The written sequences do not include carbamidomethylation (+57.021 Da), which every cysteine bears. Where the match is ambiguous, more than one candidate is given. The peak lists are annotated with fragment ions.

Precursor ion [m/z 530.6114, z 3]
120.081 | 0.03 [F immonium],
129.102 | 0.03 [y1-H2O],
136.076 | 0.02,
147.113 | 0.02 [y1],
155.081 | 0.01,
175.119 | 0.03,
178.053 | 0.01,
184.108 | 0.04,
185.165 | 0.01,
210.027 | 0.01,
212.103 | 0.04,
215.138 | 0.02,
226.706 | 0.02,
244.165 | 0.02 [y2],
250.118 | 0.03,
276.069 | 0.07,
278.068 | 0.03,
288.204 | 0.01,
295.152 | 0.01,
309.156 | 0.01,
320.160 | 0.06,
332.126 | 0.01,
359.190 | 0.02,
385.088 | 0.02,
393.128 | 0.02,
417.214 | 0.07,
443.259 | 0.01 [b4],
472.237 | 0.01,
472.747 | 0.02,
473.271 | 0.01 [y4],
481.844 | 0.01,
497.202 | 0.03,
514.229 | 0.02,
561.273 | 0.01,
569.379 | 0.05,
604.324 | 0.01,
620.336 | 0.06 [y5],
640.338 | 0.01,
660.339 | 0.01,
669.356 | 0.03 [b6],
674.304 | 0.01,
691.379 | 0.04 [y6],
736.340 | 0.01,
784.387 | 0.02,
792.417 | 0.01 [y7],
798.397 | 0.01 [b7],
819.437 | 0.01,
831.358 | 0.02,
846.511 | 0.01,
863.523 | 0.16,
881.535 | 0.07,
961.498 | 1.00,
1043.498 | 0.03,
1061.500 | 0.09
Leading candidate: KLNSPEETAFQTPK, 90%
Calculated monoisotopic mass: 1588.8097 Da; Explained intensity: 12%; Bond coverage: 8 of 13; Precursor neutral mass: 1588.812 Da; Order taken from the database: K1-S4, P5-E6, Q11-T12

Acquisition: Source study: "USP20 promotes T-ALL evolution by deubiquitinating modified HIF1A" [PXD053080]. Taxon: Homo sapiens. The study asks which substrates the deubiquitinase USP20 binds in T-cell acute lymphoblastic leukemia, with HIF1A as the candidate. Conditions of this sample: material: cell lysate immunoprecipitate; genotype: USP20-Flag overexpression; treatment: anti-Flag (USP20-Flag) pull-down. Digestion was done with trypsin. Mass spectrometer: Orbitrap Exploris 480. Charge deconvolution was applied to those fragments whose charge was readable.